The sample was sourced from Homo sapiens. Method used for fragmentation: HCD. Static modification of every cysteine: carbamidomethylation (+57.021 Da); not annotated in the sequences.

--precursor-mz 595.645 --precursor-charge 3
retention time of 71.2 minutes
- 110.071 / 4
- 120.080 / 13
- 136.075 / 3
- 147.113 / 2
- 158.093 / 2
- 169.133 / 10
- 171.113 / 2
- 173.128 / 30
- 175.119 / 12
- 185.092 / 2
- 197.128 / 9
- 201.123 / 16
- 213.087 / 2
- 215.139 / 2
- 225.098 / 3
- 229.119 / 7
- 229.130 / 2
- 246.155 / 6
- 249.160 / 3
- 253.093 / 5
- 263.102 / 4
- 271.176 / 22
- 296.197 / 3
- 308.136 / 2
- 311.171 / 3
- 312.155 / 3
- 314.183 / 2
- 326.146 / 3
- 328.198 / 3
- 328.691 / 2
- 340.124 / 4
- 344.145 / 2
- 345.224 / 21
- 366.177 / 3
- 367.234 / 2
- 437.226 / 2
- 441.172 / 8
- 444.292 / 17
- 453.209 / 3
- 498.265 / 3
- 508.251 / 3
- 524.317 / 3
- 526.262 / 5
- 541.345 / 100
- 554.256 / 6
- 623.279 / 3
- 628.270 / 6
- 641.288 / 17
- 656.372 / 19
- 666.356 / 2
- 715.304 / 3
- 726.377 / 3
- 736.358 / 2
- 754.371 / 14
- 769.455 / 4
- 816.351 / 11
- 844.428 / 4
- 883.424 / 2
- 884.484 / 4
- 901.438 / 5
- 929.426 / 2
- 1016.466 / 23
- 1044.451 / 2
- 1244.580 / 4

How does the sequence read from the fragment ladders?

At charge 3+, a precursor m/z of 595.645 gives a neutral mass of 1783.913 Da.

y series | from C-terminus | start H2O + H+ (19.018):
y1 175.119: +156.101 = R
y2 246.155: +71.036 = A
y3 345.224: +99.069 = V
y4 444.292: +99.068 = V
y5 541.345: +97.053 = P
y6 656.372: +115.027 = D
y7 769.455: +113.083 = L/I
y8 884.484: +115.029 = D
Remainder from the last y ion to MH+: 900.44 = a stretch of undetermined residues

The b ions, taken from the N-terminus, build up from a proton (1.007):
b2 201.123: +200.116 = maybe L/I + S, or T + V; order not shown
b? 526.262: +325.139 = a stretch of undetermined residues
b? 641.288: +115.026 = D
b? 754.371: +113.083 = L/I
b? 901.438: +147.067 = F
b? 1016.466: +115.028 = D
b? 1244.580: +228.114 = maybe D + L/I, or E + V; order not shown

Combined: <200.116><325.139>DLFDLDPVVAR. These steps give only the mass of each gap. Mass does not tell L from I, so L stands for either.

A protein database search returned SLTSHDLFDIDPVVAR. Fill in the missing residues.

SL accounts for the 200.116 gap (calc. 200.116).
TSH accounts for the 325.139 gap (calc. 325.139).
Total: 1783.910 Da calculated, 1783.913 Da from the precursor.

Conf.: high, 99%
Marked peaks: 175.119 y1, 246.155 y2, 345.224 y3, 444.292 y4, 541.345 y5, 271.176 y5²⁺, 656.372 y6, 328.691 y6²⁺, 769.455 y7, 884.484 y8, 201.123 b2, 526.262 b5, 641.288 b6, 754.371 b7, 901.438 b8, 1016.466 b9, 1244.580 b11, 158.093 y1-NH3, 229.130 y2-NH3, 328.198 y3-NH3, 524.317 y5-NH3, 508.251 b5-H2O, 623.279 b6-H2O, 736.358 b7-H2O, 883.424 b8-H2O, 173.128 a2, 498.265 a5, 726.377 a7, 169.133 internal PV-CO, 171.113 internal VA, 185.092 internal DP-CO, 197.128 internal PV, 213.087 internal DP, 215.139 internal LT, 225.098 internal SH, 229.119 internal DL, 253.093 internal HD, 263.102 internal FD, 296.197 internal PVV, 308.136 internal TSH-H2O, 312.155 internal DPV, 326.146 internal TSH, 340.124 internal SHD, 344.145 internal DID, 366.177 internal HDL, 367.234 internal PVVA, 441.172 internal TSHD, 453.209 internal SHDL, 110.071 imm(H), 120.080 imm(F)